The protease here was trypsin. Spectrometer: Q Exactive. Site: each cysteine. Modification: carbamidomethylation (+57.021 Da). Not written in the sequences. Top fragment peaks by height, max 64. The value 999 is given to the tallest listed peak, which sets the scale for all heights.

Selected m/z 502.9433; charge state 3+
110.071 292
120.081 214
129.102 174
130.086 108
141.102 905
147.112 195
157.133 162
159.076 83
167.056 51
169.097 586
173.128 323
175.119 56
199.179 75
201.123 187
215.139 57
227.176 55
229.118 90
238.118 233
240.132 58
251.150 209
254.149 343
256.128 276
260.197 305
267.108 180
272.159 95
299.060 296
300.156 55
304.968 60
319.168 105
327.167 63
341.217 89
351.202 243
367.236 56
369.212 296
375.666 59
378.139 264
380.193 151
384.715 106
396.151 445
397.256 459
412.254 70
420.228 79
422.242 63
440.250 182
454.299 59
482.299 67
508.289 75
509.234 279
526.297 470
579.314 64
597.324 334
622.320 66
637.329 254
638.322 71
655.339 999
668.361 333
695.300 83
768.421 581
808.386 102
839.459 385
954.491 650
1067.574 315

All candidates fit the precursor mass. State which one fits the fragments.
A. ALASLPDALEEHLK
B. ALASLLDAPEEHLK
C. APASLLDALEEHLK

C, namely APASLLDALEEHLK.

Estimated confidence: 99%
Annotated peaks: 110.071: H immonium, 129.102: y1-H2O, 130.086: y1-NH3, 141.102: a2, 147.112: y1, 159.076: int AS, 169.097: b2, 173.128: int SL-CO, 199.179: int LL-CO, 201.123: int SL, 227.176: int LL, 229.118: int LD, 238.118: int PAS-H2O, 240.132: b3, 251.150: int HL, 254.149: int ASL-H2O, 256.128: int PAS, 260.197: y2, 267.108: int EH, 272.159: int ASL, 300.156: int LDA, 319.168: y5-H2O++, 327.167: b4, 369.212: int PASL, 378.139: int EEH-H2O, 380.193: int EHL, 384.715: y6++, 396.151: int EEH, 397.256: y3, 412.254: a5, 420.228: y7++, 422.242: b5-H2O, 440.250: b5, 482.299: int PASLL, 508.289: y4-H2O, 509.234: int LEEH, 526.297: y4, 597.324: int PASLLD, 637.329: y5-H2O, 638.322: y5-NH3, 655.339: y5, 668.361: b7, 768.421: y6, 839.459: y7, 954.491: y8, 1067.574: y9